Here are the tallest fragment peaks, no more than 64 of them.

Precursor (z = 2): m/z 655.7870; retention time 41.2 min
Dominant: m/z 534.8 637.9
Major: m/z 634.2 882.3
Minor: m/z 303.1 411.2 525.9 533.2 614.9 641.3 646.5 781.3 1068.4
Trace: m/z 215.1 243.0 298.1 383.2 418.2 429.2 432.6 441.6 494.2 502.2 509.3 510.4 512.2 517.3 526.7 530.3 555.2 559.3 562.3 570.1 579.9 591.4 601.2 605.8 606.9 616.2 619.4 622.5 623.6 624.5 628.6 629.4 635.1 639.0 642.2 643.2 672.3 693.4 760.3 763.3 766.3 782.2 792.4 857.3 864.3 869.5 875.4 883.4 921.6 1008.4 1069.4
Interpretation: EIWTM[Oxidation]TDDQR
ID confidence: 0.99
Backbone bonds with an ion: 7 of 9; Precursor neutral mass: 1309.559 Da
Peak annotations: 303.1 y(2); 418.2 y(3); 533.2 y(4); 634.2 y(5); 781.3 y(6); 882.3 y(7); 441.6 y(7)++; 1068.4 y(8); 534.8 y(8)++; 243.0 b(2); 429.2 b(3); 530.3 b(4); 1008.4 b(8); 616.2 y(5)-H2O; 763.3 y(6)-H2O; 864.3 y(7)-H2O; 525.9 y(8)-H2O++; 411.2 b(3)-H2O; 512.2 b(4)-H2O; 760.3 b(6)-H2O; 875.4 b(7)-H2O; 215.1 a(2); 502.2 a(4); 646.5 p-H2O++; 635.1 y(5) iso1; 782.2 y(6) iso1; 883.4 y(7) iso1; 1069.4 y(8) iso1

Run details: The digest was prepared with trypsin. Acquisition details: instrument LTQ Orbitrap Velos, fragmentation CID. Fragment m/z values are accurate only to about 0.5.